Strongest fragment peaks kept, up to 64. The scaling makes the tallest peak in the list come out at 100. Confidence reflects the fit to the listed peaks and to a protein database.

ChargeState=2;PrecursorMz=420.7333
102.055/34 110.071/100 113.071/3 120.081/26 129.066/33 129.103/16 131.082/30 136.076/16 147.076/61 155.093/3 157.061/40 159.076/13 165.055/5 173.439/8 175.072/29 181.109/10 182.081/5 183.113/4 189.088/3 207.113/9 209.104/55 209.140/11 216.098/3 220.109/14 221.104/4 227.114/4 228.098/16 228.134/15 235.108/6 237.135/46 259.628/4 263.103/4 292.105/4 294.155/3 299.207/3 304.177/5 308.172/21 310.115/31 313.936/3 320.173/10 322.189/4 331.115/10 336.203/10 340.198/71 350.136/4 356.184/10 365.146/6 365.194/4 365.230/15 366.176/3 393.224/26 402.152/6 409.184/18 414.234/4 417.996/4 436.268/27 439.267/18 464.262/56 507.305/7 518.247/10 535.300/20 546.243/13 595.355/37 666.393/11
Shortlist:
1. SSAGVVHAI (confidence 98%)
Mass error: +2.3 ppm; Share of listed intensity explained: 42%; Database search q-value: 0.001; Source protein: Protein Wnt-2b (WNT2B, Q93097); Position in protein: 146-154; Precursor neutral mass: 839.452 Da
Peak assignments:
110.071 → imm. H
147.076 → a2
157.061 → b2-H2O
175.072 → b2
216.098 → internal-SAG
228.098 → b3-H2O
228.134 → internal-AGV
308.172 → internal-VHA
322.189 → y3-H2O
336.203 → internal-VVH
340.198 → y3
393.224 → internal-GVVH
439.267 → y4
595.355 → y6
666.393 → y7

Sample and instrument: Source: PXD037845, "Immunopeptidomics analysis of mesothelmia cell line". Sample organism: Homo sapiens. The peptides were analyzed without enzymatic digestion. Run on Orbitrap Fusion.